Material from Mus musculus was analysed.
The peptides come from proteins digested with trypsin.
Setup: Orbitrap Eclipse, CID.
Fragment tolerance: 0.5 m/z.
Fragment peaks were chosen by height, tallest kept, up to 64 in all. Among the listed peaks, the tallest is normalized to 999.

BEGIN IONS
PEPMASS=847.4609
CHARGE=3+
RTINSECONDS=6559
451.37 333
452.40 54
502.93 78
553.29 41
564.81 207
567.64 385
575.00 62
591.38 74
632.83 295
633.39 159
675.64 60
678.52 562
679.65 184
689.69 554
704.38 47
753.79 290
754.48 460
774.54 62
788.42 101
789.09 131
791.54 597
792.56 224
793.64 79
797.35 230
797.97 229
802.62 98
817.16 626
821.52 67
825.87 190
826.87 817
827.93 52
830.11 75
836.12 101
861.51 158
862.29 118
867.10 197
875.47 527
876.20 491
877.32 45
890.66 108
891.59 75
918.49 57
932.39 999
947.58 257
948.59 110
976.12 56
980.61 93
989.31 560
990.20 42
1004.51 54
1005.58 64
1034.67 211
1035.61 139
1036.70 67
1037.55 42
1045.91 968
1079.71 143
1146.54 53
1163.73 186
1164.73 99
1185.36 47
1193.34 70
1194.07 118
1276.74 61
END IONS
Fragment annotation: 932.39 -> b14++; 1045.91 -> b16++; 791.54 -> y4; 678.52 -> y3; 989.31 -> b15++; 689.69 -> b9++; 875.47 -> b13++; 567.64 -> b7++; 451.37 -> y1; 632.83 -> b8++; 753.79 -> b10++; 947.58 -> y6; 797.35 -> b11++; 792.56 -> y4 isotope; 1034.67 -> y7; 825.87 -> b12++; 1163.73 -> y8; 679.65 -> y3 isotope; 1035.61 -> y7 isotope; 948.59 -> y6 isotope; 890.66 -> y5; 788.42 -> b11-H2O++; 1164.73 -> y8 isotope; 502.93 -> b6++; 891.59 -> y5 isotope; 591.38 -> b3; 774.54 -> y4-NH3; 1276.74 -> y9; 1004.51 -> b6; 452.40 -> y1 isotope; 704.38 -> b4
Ranked matches:
  [+304.2071]-GNDLYHEMIESGVINLK[+304.2071] | near certain
Modifications: a TMTpro tag on the N-terminus and a TMTpro tag on K17; Monoisotopic mass: 2539.3602 Da; Explained intensity: 63%; Backbone bonds with an ion: 13 of 16; Protein match: ATP synthase F(1) complex catalytic subunit beta, mitochondrial (Atp5f1b, P56480); Residues: 243-259; Measured neutral mass: 2539.361 Da; Peptide ends: one end was not made by the enzyme; Order not shown by the fragments: G1-D3, Y5-H6